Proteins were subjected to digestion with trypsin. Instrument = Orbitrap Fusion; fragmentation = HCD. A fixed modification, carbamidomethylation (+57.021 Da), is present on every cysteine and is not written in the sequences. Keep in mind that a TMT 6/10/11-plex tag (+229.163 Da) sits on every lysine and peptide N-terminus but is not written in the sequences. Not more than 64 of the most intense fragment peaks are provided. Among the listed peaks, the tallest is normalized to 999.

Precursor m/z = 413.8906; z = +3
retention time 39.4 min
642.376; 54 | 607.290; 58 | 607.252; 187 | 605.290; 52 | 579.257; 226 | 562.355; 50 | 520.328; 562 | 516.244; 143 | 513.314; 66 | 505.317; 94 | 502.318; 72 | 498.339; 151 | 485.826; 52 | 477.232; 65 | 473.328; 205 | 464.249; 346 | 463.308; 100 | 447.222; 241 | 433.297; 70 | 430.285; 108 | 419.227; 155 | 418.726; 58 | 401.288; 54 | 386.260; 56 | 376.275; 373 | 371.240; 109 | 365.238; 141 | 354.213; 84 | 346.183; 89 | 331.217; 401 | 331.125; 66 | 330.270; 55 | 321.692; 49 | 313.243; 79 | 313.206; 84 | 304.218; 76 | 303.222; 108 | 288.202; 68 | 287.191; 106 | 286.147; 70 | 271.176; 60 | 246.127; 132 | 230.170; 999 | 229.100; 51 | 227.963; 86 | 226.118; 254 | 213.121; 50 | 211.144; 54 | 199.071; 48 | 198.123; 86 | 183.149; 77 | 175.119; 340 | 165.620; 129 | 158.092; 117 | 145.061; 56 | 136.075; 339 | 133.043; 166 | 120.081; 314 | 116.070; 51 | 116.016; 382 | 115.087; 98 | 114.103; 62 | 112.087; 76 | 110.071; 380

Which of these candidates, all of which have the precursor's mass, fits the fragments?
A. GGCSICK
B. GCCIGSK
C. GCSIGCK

B; GCCIGSK. The counts of b and y ions that match are 3 for A, 6 for B and 4 for C.

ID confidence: 99%
Marked peaks: 376.275 y1, 463.308 y2, 520.328 y3, 287.191 b1, 447.222 b2, 607.252 b3, 502.318 y3-18, 419.227 a2, 579.257 a3, 133.043 imm. C(cam), 230.170 whole tag